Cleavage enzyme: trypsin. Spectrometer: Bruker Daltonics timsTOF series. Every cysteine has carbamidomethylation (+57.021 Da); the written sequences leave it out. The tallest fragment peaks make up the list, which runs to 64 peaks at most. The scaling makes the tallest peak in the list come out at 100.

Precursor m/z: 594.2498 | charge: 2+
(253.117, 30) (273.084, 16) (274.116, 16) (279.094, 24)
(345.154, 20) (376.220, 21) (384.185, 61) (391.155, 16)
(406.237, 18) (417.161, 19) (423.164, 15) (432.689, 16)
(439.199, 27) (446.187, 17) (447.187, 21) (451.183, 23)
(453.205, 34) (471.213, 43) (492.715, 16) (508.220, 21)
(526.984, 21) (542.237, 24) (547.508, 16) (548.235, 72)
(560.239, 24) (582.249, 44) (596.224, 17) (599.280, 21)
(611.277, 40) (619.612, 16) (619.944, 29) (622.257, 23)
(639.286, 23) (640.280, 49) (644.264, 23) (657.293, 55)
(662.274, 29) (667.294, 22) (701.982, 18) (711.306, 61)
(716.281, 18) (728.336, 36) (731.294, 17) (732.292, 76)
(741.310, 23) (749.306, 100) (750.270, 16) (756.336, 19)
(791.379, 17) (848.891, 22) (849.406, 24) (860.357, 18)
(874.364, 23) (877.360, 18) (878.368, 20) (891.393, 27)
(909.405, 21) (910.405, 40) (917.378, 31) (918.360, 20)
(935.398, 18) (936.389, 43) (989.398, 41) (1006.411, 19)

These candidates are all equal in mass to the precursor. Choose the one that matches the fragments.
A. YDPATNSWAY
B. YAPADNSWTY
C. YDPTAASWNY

A: YDPATNSWAY. Matched b and y fragment ions: 12 for A, 1 for B and 6 for C.

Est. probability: 99%
Peak identities:
ion	m/z
y2	253.12
b2	279.09
int SWA	345.15
int PATN	384.19
y3	439.20
b4	447.19
y4-18	508.22
b5	548.24
y5-18	622.26
y5	640.28
b6-18	644.26
int PATNSW	657.29
b6	662.27
b7-18	731.29
b7-17	732.29
y6	741.31
b7	749.31
y8-18	891.39
y8	909.41
b8-18	917.38
b8-17	918.36
b8	935.40
b9-17	989.40
b9	1006.41